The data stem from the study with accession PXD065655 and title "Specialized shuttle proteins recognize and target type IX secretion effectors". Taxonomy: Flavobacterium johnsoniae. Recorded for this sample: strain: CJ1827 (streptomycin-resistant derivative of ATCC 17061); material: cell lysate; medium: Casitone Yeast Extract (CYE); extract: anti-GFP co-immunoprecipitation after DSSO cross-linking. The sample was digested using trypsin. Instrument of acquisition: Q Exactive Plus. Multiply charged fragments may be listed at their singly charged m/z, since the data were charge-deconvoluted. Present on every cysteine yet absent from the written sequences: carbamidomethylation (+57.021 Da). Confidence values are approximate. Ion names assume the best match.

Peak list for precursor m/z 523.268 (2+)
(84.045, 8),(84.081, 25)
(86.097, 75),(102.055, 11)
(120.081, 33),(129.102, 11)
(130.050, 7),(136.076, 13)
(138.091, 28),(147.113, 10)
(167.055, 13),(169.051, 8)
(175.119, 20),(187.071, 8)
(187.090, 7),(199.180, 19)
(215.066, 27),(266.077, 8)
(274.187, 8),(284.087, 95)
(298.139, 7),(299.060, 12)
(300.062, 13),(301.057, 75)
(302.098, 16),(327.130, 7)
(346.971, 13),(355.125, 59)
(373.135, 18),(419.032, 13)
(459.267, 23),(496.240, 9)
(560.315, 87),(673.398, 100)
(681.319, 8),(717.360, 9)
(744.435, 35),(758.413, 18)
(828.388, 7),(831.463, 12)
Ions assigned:
175.119,y1 +R
274.187,y2 +V
459.267,y4 +NA
560.315,y5 +T
673.398,y6 +L
744.435,y7 +A
831.463,y8 +S
215.066,b2 +[+27.9949]-GE
302.098,b3 +S
373.135,b4 +A
284.087,b3-H2O
355.125,b4-H2O
187.071,a2
84.045,imm. E-H2O
86.097,imm. L/I
102.055,imm. E
Putative peptide: [+27.9949]-GESALTNAVR
Estimated confidence: 90%
Also possible: none
Modifications: formylation on the N-terminus | Formula: C42H72N14O17 | Share of listed intensity explained: 62% | Backbone bonds with an ion: 7 of 9 | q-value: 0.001 | Source protein: Uncharacterized protein (BKM63_19670, A0A1J7C3A5) | Position in protein: 327-336 | Measured neutral mass: 1044.521 Da